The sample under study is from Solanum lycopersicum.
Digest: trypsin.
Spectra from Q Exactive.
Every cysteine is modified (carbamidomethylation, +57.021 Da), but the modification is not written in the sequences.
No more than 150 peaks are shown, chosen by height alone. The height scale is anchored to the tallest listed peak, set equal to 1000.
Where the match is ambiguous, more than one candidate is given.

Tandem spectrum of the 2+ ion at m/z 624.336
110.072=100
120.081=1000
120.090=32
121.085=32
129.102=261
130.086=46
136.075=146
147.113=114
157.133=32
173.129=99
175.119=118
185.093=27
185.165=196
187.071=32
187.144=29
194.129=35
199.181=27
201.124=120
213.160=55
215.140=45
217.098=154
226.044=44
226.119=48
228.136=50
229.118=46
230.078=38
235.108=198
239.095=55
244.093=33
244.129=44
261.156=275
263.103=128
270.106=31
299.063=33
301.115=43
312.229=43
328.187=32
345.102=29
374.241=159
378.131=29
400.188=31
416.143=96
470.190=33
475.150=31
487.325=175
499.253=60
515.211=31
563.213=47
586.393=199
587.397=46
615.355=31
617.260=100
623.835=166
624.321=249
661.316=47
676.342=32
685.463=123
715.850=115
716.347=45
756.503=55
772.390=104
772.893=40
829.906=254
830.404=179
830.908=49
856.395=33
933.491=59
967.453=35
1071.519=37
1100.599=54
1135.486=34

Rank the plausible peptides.
FDDNAVVLINK
Confidence: 0.99

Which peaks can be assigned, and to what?
imm(F) (120.081) | imm(F) 13C (121.085) | y1-H2O (129.102) | y1-NH3 (130.086) | y1 (147.113) | int(VL-CO) (185.165) | int(VL) (213.160) | int(IN) (228.136) | int(DN) (230.078) | a2 (235.108) | y2-NH3 (244.129) | y2 (261.156) | b2 (263.103) | int(DNA) (301.115) | int(VVL) (312.229) | int(DDN) (345.102) | y3 (374.241) | b3 (378.131) | int(DDNA) (416.143) | b4-NH3 (475.150) | y4 (487.325) | b5 (563.213) | y5 (586.393) | y5 13C (587.397) | y6 (685.463) | y7 (756.503) | y10 (1100.599)

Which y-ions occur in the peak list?
y1, y2, y3, y4, y5, y6, y7 and y10.